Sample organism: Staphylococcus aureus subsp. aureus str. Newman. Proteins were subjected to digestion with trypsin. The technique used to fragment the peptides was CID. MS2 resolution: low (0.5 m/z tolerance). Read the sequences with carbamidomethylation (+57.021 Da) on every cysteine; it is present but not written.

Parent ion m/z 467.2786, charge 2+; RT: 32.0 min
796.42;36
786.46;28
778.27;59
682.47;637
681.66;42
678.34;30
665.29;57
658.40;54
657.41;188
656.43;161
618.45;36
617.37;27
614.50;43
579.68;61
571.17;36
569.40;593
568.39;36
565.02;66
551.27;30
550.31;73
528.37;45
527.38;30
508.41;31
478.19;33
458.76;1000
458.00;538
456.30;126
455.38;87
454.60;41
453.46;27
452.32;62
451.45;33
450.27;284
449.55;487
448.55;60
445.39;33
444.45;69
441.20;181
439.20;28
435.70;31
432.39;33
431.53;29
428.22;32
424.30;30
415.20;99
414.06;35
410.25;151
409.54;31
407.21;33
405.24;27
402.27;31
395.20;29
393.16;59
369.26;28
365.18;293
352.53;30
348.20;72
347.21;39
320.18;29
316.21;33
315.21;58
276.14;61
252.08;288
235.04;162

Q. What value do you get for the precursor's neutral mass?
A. Neutral mass: 932.543 Da; formula: (m/z − 1.00728) × 2.

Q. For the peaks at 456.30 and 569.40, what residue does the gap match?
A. The gap amounts to 113.10; the matching residue is leucine or isoleucine (L/I) at residue mass 113.08.

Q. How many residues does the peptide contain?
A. 8 residues in total.

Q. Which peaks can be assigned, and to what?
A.
235.04 b2-NH3
252.08 b2
347.21 b3-H2O
348.20 b3-NH3
365.18 b3
369.26 y3
410.25 y7++
450.27 a4
456.30 y4
458.76 p-H2O++
478.19 b4
569.40 y5
678.34 b6
682.47 y6

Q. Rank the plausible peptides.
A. NHIISIAR[+10.0083], probability 0.99

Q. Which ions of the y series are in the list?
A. y3, y4, y5, y6 and y7.